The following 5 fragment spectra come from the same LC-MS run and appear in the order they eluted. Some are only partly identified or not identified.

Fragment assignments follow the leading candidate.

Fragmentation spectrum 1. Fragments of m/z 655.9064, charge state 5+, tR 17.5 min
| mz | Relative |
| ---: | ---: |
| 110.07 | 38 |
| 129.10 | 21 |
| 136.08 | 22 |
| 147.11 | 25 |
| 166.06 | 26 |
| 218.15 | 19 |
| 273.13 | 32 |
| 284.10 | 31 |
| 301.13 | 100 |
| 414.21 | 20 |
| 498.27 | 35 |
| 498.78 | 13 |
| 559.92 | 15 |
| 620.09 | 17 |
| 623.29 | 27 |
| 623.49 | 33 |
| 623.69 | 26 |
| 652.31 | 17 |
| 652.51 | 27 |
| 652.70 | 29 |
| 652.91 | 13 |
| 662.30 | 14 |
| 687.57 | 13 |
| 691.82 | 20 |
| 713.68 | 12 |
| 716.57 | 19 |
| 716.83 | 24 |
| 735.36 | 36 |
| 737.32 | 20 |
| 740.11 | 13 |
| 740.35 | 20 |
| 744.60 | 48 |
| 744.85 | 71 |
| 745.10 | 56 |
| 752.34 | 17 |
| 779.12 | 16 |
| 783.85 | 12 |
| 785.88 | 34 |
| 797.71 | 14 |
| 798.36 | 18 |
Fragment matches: y1 +K at 147.11, y2 +A at 218.15, y9²⁺ at 498.27, y14²⁺ at 735.36, y15²⁺ +T at 785.88, y21³⁺ at 713.68, y29⁵⁺ at 623.29, b2 +YH at 301.13, b3 +L at 414.21, y1-H2O at 129.10, a2 at 273.13, prec-H2O⁵⁺ at 652.31, prec-NH3⁵⁺ at 652.51, Imm-H at 110.07, Imm-Y at 136.08, y29⁵⁺ M+1 at 623.49, y29⁵⁺ M+2 at 623.69, prec-NH3⁵⁺ M+1 at 652.70
Best candidate: YHLVDKEHDSAEGSHTSGQSN(deam)GRDHQALAK (prob. 0.85)
Modifications: deamidation on N21 | Backbone bonds with an ion: 9 of 29 | Taxon: Homo sapiens

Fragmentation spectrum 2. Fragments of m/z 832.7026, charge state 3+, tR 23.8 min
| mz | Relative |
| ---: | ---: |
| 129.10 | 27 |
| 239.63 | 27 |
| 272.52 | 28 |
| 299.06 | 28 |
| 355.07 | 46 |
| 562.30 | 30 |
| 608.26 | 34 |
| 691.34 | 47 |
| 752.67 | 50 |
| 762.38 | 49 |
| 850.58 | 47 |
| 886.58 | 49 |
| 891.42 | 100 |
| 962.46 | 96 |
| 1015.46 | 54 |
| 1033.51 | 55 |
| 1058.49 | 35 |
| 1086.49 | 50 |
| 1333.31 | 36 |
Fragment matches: y5 at 562.30, y6 +E at 691.34, y7 +A at 762.38, y8 +E at 891.42, y9 +A at 962.46, y10 +A at 1033.51, b11 at 1015.46, b12 +A at 1086.49, b13²⁺ +E at 608.26, a12 at 1058.49
Best candidate: ARSEAAEAGN(deam)GAETM(ox)AAEAESAQTR (prob. 0.70)

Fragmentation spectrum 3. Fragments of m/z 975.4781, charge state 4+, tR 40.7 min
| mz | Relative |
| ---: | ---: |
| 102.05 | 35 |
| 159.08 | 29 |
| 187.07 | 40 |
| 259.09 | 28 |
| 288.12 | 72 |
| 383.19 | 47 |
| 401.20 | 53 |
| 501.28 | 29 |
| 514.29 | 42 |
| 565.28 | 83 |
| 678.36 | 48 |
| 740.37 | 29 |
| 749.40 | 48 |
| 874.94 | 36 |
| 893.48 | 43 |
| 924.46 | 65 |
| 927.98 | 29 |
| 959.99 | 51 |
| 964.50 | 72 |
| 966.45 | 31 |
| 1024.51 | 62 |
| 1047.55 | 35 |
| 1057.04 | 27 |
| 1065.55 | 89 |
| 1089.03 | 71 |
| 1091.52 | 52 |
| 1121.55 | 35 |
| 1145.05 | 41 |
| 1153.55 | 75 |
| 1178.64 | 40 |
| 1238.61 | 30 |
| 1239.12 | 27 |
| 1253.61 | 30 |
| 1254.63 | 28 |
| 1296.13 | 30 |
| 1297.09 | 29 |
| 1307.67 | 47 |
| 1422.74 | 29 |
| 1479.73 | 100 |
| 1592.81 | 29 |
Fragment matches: y5 at 565.28, y6 +I at 678.36, y7 +A at 749.40, y12 at 1253.61, y16²⁺ at 874.94, y17²⁺ +V at 924.46, y18²⁺ +A at 959.99, y19²⁺ +E at 1024.51, y20²⁺ +E at 1089.03, y21²⁺ +E at 1153.55, y23²⁺ +GL at 1238.61, y24²⁺ +D at 1296.13, b2 +DA at 187.07, b3 +T at 288.12, b4 +L at 401.20, b5 +L at 514.29, b8 +IHE at 893.48, b9 +A at 964.50, b10 +T at 1065.55, b11 +L at 1178.64, b12 +E at 1307.67, b13 +D at 1422.74, b14 +G at 1479.73, b14²⁺ at 740.37, b15 +L at 1592.81, b23²⁺ at 1254.63, y5-CH4SO at 501.28, y18-CH4SO²⁺ at 927.98, y20-CH4SO²⁺ at 1057.04, y21-CH4SO²⁺ at 1121.55, y21-NH3²⁺ at 1145.05, b4-H2O at 383.19, b10-H2O at 1047.55, a2 at 159.08, internal EE at 259.09, Imm-E at 102.05
Best candidate: DATLLIHEATLEDGLEEEAVEKTHSTTSQAISVGM(ox)R picked at isotope +1 (prob. 0.99)
Modifications: oxidation on M35 | Backbone bonds with an ion: 22 of 35 | Taxon: Homo sapiens

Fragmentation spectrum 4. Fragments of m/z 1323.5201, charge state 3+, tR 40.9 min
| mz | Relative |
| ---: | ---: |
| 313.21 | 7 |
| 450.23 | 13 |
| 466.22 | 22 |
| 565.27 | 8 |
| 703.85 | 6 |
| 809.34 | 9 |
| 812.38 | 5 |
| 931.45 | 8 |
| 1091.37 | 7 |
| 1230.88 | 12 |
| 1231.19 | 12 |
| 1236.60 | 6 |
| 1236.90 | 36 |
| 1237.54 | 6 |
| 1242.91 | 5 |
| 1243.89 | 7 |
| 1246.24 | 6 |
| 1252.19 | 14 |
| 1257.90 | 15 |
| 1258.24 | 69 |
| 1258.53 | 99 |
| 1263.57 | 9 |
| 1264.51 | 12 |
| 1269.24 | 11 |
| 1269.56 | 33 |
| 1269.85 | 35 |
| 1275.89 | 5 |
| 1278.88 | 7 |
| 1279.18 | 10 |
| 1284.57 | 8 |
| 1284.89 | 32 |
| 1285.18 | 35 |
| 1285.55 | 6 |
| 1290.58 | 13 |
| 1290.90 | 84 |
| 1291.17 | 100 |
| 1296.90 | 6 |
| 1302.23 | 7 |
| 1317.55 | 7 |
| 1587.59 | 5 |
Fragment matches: y5 at 565.27, y7 +ED at 809.34, y9 +S(ph)D at 1091.37, b8 at 931.45, b13²⁺ at 703.85, b15-NH3²⁺ at 812.38
Best candidate: RREPGGYDSSSTLM(ox)SS(ph)ELETTSFFDS(ph)DEDDSTSR picked at isotope +1 (prob. 0.10); alternatively RREPGGYDSSSTLM(ox)S(ph)SELETTSFFDS(ph)DEDDSTSR picked at isotope +1 (prob. 0.10); alternatively RREPGGYDSSSTLM(ox)SSELETTS(ph)FFDS(ph)DEDDSTSR picked at isotope +1 (prob. 0.10); alternatively RREPGGYDSSSTLM(ox)SSELETT(ph)SFFDS(ph)DEDDSTSR picked at isotope +1 (prob. 0.05)
Positional isomers that this scan does not fully resolve.

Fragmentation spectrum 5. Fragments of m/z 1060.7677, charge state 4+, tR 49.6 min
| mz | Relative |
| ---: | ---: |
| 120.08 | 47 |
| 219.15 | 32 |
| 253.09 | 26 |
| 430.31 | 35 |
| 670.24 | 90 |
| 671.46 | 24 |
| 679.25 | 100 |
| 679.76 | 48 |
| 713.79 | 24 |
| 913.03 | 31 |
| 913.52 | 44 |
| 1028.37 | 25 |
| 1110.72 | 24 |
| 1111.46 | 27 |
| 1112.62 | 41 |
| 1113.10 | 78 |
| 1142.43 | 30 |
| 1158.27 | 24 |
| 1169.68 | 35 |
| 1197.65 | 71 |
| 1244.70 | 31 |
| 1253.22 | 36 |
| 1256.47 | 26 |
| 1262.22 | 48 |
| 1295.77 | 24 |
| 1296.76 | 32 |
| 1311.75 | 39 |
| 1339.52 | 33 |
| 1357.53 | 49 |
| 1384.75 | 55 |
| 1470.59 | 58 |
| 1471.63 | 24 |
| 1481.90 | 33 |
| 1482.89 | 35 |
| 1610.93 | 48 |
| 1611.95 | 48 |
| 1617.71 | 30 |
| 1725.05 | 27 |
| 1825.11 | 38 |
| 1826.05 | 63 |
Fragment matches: y4 at 430.31, y6 +QI at 671.46, y11 at 1295.77, y16²⁺ at 913.03, y20²⁺ at 1112.62, y22²⁺ +GL at 1197.65, y25²⁺ +FVQ at 1384.75, b2 +HD at 253.09, b9 at 1028.37, b10 +N at 1142.43, b11 +N at 1256.47, b12 +T at 1357.53, b12²⁺ at 679.25, b13 +I at 1470.59, b12-H2O²⁺ at 670.24, Imm-F at 120.08
Best candidate: HDSEQDNSDNNTIFVQGLGENVTIESVADYFKQIGIIK picked at isotope +2 (prob. 0.55)

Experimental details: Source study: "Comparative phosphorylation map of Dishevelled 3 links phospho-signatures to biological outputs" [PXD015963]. The biological material was derived from Homo sapiens. Sample details: strain: HEK293T; material: cells, anti-FLAG immunoprecipitate (DVL3 gel band); genotype: FLAG-DVL3 overexpression; treatment: PLK1 co-expression; extract: TiO2 phosphopeptide enrichment. Proteins were subjected to digestion with trypsin. The fragmentation method was HCD, and the measurements were made on LTQ Orbitrap Elite.